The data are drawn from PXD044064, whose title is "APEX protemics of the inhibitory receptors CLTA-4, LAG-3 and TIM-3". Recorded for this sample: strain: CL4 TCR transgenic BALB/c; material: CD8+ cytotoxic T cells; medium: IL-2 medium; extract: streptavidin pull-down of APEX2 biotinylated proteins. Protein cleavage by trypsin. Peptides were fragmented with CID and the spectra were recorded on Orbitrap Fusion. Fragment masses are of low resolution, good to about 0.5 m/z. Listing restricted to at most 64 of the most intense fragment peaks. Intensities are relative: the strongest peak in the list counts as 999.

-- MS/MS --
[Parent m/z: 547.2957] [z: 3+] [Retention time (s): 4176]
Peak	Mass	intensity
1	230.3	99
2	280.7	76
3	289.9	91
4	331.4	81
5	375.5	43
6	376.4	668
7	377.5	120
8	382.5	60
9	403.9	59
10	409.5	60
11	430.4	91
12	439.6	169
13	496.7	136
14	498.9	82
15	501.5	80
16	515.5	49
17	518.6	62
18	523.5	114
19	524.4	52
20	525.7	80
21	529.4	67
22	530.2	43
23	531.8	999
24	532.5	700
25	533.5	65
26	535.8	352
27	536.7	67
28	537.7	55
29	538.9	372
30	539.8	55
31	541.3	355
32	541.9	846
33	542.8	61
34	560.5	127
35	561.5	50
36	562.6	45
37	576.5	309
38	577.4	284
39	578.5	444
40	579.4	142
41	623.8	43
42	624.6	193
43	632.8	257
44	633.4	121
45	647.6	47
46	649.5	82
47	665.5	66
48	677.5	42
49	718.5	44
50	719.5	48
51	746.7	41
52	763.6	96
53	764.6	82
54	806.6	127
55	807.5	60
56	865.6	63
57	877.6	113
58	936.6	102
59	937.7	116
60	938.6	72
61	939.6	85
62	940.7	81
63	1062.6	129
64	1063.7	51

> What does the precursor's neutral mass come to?
Neutral mass = 3 × (m/z − 1.00728) = 1638.865 Da.

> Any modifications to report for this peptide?
Yes, this peptide has a TMT 6/10/11-plex tag on the N-terminus, oxidation on M1 and a TMT 6/10/11-plex tag on K9.

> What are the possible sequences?
1) (+229.16)-M(+15.99)WSLNNWSK(+229.16) | 90%

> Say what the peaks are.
{"y1+": 376.4, "y8++ or b8++": 632.8, "y5++ or b5++": 439.6, "b6++": 496.7, "y1+ 13C": 377.5, "y5+ or b5+": 877.6, "y4+ or b4+": 763.6, "b5-H2O++ or y5-H2O++": 430.4, "y3+": 649.5}